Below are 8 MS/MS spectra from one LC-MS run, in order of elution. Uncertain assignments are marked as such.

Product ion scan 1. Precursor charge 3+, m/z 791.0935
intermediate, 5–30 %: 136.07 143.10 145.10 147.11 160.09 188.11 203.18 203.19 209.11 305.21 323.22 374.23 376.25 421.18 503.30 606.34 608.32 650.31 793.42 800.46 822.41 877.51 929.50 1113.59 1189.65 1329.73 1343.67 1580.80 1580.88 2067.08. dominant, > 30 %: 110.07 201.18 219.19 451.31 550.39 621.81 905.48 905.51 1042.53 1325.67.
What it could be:
1) [iTRAQ8plex]-ATEEGIHAETVESYVK[iTRAQ8plex], 99%
Modified residues: an iTRAQ 8-plex tag on the N-terminus and an iTRAQ 8-plex tag on K16; Molecular formula: C90[13C]14H167N25[15N]2O35; Cleavages seen: 9 of 15; Neutral mass: 2370.259 Da
Ions assigned: 451.31 -> y1+; 550.39 -> y2+; 1329.73 -> y9+; 376.25 -> b1+; 606.34 -> b3+; 905.48 -> b6+; 1042.53 -> b7+; 1113.59 -> b8+; 621.81 -> b9++; 1343.67 -> b10+; 1325.67 -> b10-H2O+; 110.07 -> immonium H; 136.07 -> immonium Y; 305.21 -> whole tag

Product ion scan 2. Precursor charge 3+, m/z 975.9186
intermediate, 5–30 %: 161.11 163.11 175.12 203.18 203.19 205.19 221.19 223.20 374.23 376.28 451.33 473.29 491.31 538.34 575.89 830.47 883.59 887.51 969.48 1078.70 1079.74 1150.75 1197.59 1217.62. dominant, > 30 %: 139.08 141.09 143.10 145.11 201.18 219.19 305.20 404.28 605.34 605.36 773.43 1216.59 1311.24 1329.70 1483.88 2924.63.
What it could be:
1) [iTRAQ8plex]-VSNPAGGQSNILFGEAPVK[iTRAQ8plex]K[iTRAQ8plex], 99%
Modified residues: an iTRAQ 8-plex tag on the N-terminus, an iTRAQ 8-plex tag on K19 and an iTRAQ 8-plex tag on K20; Molecular formula: C110[13C]21H217N34[15N]3O37; Cleavages seen: 10 of 19; Neutral mass: 2924.734 Da
Ions assigned: 451.33 -> y1+; 1079.74 -> y4+; 575.89 -> y5++; 1483.88 -> y8+; 404.28 -> b1+; 491.31 -> b2+; 605.36 -> b3+; 773.43 -> b5+; 830.47 -> b6+; 1329.70 -> b11+; 376.28 -> a1+

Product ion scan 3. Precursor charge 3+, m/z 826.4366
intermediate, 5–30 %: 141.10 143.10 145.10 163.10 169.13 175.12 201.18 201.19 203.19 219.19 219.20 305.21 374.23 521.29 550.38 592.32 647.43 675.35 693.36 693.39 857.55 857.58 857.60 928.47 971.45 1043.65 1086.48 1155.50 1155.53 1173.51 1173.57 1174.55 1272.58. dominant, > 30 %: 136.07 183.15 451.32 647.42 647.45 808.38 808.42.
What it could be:
1) [iTRAQ8plex]-SEATNYDSVYGEPIPVK[iTRAQ8plex], 90%
Modified residues: an iTRAQ 8-plex tag on the N-terminus and an iTRAQ 8-plex tag on K17; Molecular formula: C97[13C]14H173N25[15N]2O36; Cleavages seen: 7 of 16; Neutral mass: 2476.288 Da
Ions assigned: 451.32 -> y1+; 550.38 -> y2+; 647.43 -> y3+; 857.58 -> y5+; 1043.65 -> y7+; 521.29 -> b2+; 592.32 -> b3+; 675.35 -> b4-H2O+; 1155.50 -> b8-NH3+; 136.07 -> immonium Y; 305.21 -> whole tag

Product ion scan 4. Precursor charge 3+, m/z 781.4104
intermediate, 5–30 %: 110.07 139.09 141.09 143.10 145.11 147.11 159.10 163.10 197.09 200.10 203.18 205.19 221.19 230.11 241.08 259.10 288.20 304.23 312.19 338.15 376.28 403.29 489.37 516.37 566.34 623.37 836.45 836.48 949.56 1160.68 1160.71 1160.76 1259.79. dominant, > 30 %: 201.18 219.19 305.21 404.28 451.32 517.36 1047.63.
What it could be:
1) [Acetyl]-TAQTQEELLAEHLEQQK[iTRAQ8plex], 60%
Neutral mass: 2341.209 Da
Ions assigned: 451.32 -> y1+; 836.48 -> y4+; 949.56 -> y5+; 197.09 -> b2-H2O+; 110.07 -> immonium H

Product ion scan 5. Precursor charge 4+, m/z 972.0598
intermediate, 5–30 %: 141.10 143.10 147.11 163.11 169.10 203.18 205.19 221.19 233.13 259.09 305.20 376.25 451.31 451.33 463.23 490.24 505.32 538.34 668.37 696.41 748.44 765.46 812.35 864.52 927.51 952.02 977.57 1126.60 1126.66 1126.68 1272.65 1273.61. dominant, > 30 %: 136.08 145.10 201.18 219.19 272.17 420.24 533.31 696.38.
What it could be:
1) [iTRAQ8plex]-DLYPALPLPERPADDK[iTRAQ8plex]PYVPTYQVSK[iTRAQ8plex], 90%
Modified residues: an iTRAQ 8-plex tag on the N-terminus, an iTRAQ 8-plex tag on K16 and an iTRAQ 8-plex tag on K26; Molecular formula: C159[13C]21H282N41[15N]3O50; Cleavages seen: 7 of 25; Neutral mass: 3884.210 Da
Ions assigned: 451.31 -> y1+; 538.34 -> y2+; 1126.66 -> y7+; 420.24 -> b1+; 533.31 -> b2+; 696.38 -> b3+; 977.57 -> b6+; 748.44 -> y4-NH3+; 136.08 -> immonium Y

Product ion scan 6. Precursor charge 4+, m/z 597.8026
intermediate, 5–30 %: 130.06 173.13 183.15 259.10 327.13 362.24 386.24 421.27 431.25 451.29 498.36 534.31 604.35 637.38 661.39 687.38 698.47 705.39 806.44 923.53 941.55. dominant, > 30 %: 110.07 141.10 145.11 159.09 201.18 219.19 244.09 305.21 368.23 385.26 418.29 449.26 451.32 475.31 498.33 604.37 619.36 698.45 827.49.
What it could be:
1) [iTRAQ8plex]-GSLGWAIDEHFGSFEK[iTRAQ8plex], 60%
Neutral mass: 2387.181 Da
Ions assigned: 451.32 -> y1+; 362.24 -> b1+; 449.26 -> b2+; 431.25 -> b2-H2O+; 421.27 -> a2+; 110.07 -> immonium H; 159.09 -> immonium W; 305.21 -> whole tag

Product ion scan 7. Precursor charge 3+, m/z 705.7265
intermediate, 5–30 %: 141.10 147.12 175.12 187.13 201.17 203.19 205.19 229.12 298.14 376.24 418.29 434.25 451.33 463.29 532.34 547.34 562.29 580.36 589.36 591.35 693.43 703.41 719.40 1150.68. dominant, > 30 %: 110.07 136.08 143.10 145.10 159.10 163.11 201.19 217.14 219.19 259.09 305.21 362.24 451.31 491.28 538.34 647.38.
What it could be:
1) [iTRAQ8plex]-LGNYNQLSDLLEK[iTRAQ8plex], 50%
Neutral mass: 2114.158 Da
Ions assigned: 580.36 -> y2+; 418.29 -> b1+; 589.36 -> b3+; 136.08 -> immonium Y

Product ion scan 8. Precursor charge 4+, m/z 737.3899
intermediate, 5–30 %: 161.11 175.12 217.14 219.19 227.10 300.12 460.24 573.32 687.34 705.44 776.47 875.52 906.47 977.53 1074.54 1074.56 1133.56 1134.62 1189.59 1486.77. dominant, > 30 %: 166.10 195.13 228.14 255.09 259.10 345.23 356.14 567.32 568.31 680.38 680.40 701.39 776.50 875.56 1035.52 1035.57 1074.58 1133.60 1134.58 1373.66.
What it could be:
1) [iTRAQ8plex]-FDLPEEVVQVLPSDPFEQLDVAR, 90%
Modified residues: an iTRAQ 8-plex tag on the N-terminus; Molecular formula: C127[13C]7H208N31[15N]O42; Cleavages seen: 10 of 22; Neutral mass: 2945.530 Da
Ions assigned: 175.12 -> y1+; 345.23 -> y3+; 701.39 -> y6+; 1074.56 -> y9+; 1189.59 -> y10+; 1373.66 -> y12+; 687.34 -> y12++; 1486.77 -> y13+; 680.38 -> b3+; 1035.52 -> b6+; 1134.58 -> b7+

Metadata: The sample derives from Arachis hypogaea. Digestion enzyme: trypsin. The measurements were made on TripleTOF 5600.